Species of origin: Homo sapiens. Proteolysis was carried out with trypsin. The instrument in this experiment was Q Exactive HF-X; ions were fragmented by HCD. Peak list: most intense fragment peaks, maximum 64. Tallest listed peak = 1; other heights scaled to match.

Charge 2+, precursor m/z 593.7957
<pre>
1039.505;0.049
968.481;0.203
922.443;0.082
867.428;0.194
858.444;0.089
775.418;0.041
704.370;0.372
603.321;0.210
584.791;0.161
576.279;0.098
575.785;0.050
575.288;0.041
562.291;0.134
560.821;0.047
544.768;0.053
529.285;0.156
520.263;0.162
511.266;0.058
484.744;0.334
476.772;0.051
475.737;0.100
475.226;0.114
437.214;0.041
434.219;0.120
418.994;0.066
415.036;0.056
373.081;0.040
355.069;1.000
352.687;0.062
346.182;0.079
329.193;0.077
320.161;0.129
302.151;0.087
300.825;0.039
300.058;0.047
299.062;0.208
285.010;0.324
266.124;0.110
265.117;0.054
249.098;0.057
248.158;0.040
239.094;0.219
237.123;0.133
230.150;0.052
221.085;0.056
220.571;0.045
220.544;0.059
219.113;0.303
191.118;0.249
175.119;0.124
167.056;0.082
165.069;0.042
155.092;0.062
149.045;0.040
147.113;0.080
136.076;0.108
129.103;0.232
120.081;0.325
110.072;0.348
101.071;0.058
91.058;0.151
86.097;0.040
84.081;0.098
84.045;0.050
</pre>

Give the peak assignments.
175.119: y1 +R, 346.182: y3 +NG, 475.226: y4 +E, 603.321: y5 +K, 704.370: y6 +T, 352.687: y6++, 867.428: y7 +Y, 434.219: y7++, 968.481: y8 +T, 484.744: y8++, 520.263: y9++ +A, 219.113: b2 +FA, 320.161: b3 +T, 475.737: y8-H2O++, 302.151: b3-H2O, 191.118: a2, 584.791: prec-H2O++, 230.150: TK internal, 237.123: TY-CO internal, 265.117: TY internal, 84.045: imm E-H2O, 84.081: imm K-NH3, 120.081: imm F, 136.076: imm Y

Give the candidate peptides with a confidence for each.
FATYTKENGR
Probability correct: 0.99
Could also be: none

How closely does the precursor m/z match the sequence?
The deviation from the calculated m/z of 593.7962 is -0.8 ppm.

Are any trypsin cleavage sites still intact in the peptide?
Missed cleavage count: 1; located after K6.